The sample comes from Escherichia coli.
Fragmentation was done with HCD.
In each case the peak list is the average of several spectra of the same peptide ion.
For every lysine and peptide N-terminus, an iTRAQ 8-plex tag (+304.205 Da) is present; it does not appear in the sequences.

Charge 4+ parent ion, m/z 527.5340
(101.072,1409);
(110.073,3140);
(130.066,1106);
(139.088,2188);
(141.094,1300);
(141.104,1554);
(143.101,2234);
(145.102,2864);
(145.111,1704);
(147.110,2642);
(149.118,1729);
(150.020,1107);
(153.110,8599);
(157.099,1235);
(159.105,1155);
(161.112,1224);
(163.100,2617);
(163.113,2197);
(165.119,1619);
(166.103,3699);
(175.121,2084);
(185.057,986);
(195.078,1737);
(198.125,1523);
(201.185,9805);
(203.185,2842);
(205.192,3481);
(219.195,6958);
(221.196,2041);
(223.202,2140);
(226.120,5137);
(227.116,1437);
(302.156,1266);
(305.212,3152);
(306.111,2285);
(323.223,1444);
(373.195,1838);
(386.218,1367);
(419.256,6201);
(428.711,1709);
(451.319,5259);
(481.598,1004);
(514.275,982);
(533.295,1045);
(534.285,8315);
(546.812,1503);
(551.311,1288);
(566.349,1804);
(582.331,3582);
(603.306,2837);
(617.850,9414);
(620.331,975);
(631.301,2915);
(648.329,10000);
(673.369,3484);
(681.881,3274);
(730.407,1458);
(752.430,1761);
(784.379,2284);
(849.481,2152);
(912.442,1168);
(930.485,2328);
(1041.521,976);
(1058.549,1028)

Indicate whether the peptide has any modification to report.
None.

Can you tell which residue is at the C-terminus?
That is lysine (K).

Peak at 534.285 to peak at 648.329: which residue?
Gap: 114.044 | Match: asparagine (N) | Residue mass: 114.043

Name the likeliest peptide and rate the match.
NDNPQAASRPWDK
Est. probability: 99%
Next best: n/a

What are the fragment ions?
  648.329 b3
  617.850 y8²⁺
  534.285 b2
  419.256 b1
  451.319 y1
  582.331 y7²⁺
  673.369 y9-NH3²⁺
  681.881 y9²⁺
  305.212 cleaved tag
  631.301 b3-NH3
  849.481 y4
  566.349 y2
  752.430 y3
  546.812 y6²⁺
  730.407 y10²⁺
  101.072 immonium Q
  386.218 internal-AASR
  620.331 a3

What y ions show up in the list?
y1, y2, y3, y4, y6, y7, y8, y9 and y10.

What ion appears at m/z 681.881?
The ion at m/z 681.881 is y9²⁺, corresponding to the last 9 residues (QAASRPWDK), charge 2+.

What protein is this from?
3-oxoacyl-[acyl-carrier-protein] synthase 2 (fabF, P0AAI5), residues 213 to 225.